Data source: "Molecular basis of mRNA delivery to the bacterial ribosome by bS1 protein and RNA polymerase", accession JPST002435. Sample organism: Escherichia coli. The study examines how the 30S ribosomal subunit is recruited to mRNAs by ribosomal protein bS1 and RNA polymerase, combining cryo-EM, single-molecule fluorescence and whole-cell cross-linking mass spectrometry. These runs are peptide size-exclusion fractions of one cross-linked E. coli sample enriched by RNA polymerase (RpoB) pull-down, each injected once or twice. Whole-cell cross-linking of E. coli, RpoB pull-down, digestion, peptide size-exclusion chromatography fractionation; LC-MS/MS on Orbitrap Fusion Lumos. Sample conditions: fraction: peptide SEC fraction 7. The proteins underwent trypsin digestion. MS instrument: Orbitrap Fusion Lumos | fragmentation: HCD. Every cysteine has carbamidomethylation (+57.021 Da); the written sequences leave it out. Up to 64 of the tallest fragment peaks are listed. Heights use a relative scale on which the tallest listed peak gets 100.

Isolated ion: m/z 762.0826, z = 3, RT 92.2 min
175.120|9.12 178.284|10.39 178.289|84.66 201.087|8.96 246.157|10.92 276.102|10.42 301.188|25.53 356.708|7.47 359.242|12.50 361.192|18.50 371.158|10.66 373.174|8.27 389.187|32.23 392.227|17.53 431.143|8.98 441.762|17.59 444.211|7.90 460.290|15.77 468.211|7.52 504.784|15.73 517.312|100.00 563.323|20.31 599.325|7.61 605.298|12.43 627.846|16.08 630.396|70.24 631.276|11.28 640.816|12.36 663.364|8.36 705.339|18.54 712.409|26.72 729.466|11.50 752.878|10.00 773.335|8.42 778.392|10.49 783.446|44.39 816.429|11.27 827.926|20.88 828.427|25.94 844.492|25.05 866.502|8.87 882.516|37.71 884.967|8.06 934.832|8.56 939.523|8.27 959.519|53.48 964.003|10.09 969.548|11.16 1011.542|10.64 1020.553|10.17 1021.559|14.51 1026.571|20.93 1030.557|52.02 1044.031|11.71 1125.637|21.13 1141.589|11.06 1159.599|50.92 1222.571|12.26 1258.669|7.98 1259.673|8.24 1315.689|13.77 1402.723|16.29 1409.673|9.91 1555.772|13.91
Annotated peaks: 175.120 -> y1 +R | 246.157 -> y2 +A | 359.242 -> y3 +L | 460.290 -> y4 +T | 517.312 -> y5 +G | 630.396 -> y6 +I | 729.466 -> y7 +V | 844.492 -> y8 +D | 959.519 -> y9 +D | 1030.557 -> y10 +A | 1159.599 -> y11 +E | 1258.669 -> y12 +V | 1315.689 -> y13 +G | 1402.723 -> y14 +S | 276.102 -> b3 +AM(ox)G | 389.187 -> b4 +L | 599.325 -> b6 +PL | 712.409 -> b7 +L | 783.446 -> b8 +A | 882.516 -> b9 +V | 969.548 -> b10 +S | 1026.571 -> b11 +G | 1125.637 -> b12 +V | 1555.772 -> b16 | 1141.589 -> y11-H2O | 939.523 -> y19-H2O^2+ | 361.192 -> a4 | 201.087 -> EA internal | 373.174 -> SGVE internal | 431.143 -> EADD internal | 1259.673 -> y12 isotope
Proposed peptides:
  AM(ox)GLPLLAVSGVEADDVIGTLAR (99%)
Theoretical neutral mass: 2283.2144 Da
Error: +5.0 ppm
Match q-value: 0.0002
Protein match: DNA polymerase I (polA, P00582)
Position in protein: 101-123
Protein's organism: Escherichia coli
Stretches of unproven order: A1-G3, P5-L6